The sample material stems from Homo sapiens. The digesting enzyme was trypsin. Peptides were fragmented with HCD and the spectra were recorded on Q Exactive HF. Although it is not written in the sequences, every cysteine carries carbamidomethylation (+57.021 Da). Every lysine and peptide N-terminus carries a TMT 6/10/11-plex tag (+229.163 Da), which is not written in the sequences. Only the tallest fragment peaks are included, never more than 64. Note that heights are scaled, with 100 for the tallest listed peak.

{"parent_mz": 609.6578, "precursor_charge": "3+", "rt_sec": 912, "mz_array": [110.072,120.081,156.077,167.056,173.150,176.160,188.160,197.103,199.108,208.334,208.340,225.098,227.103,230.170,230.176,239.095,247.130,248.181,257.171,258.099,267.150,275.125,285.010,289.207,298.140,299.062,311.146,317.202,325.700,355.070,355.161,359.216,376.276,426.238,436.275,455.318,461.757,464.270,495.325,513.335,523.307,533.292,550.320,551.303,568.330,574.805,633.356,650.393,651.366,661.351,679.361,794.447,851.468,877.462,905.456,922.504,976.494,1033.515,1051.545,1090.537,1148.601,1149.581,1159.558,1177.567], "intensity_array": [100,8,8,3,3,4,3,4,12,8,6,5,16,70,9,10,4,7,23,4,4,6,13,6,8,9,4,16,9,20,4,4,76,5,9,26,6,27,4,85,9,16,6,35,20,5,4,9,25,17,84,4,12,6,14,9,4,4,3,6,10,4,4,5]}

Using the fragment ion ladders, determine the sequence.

Taking the precursor at m/z 609.6578 with its charge of 3+, we get a neutral mass of 1825.952 Da.

y series from the C-terminal end, starting value H2O + H+ (19.018):
y1 376.276: +357.258 = K(+229.16)
y2 513.335: +137.059 = H
y3 650.393: +137.058 = H
y5 794.447: +144.054 = tentatively G + S, order unknown
y6 851.468: +57.021 = G
y7 922.504: +71.036 = A
y8 1051.545: +129.041 = E
y9 1148.601: +97.056 = P
How far from the last y ion to MH+? 678.36 = a gap of unknown composition

b series from the N-terminal end, starting value H+ (1.007):
b1 317.202: +316.195 = S with the terminal +229.16
b2 464.270: +147.068 = F
b3 551.303: +87.033 = S
b4 679.361: +128.058 = Q
b6 905.456: +226.095 = tentatively E + P, order unknown
b7 976.494: +71.038 = A
b8 1033.515: +57.021 = G
b9 1090.537: +57.022 = G
b10 1177.567: +87.030 = S
Taking water and the last b ion from MH+ leaves 631.38 = a gap of unknown composition

The match is SFSQPEAGGSHHK (calculated mass 1825.948 Da).

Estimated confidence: 99%
Assignments: [(376.28, "y1"), (513.34, "y2"), (257.17, "y2++"), (650.39, "y3"), (325.70, "y3++"), (794.45, "y5"), (851.47, "y6"), (426.24, "y6++"), (922.50, "y7"), (461.76, "y7++"), (1051.55, "y8"), (1148.60, "y9"), (574.81, "y9++"), (317.20, "b1"), (464.27, "b2"), (551.30, "b3"), (679.36, "b4"), (905.46, "b6"), (976.49, "b7"), (1033.52, "b8"), (1090.54, "b9"), (1177.57, "b10"), (495.33, "y2-H2O"), (533.29, "b3-H2O"), (661.35, "b4-H2O"), (1159.56, "b10-H2O"), (289.21, "a1"), (436.28, "a2"), (523.31, "a3"), (651.37, "a4"), (877.46, "a6"), (197.10, "internal-SH-CO"), (199.11, "internal-PE-CO"), (225.10, "internal-SH"), (227.10, "internal-PE"), (247.13, "internal-HH-CO"), (275.13, "internal-HH"), (298.14, "internal-PEA"), (355.16, "internal-QPE"), (110.07, "H immonium"), (120.08, "F immonium"), (230.17, "intact tag")]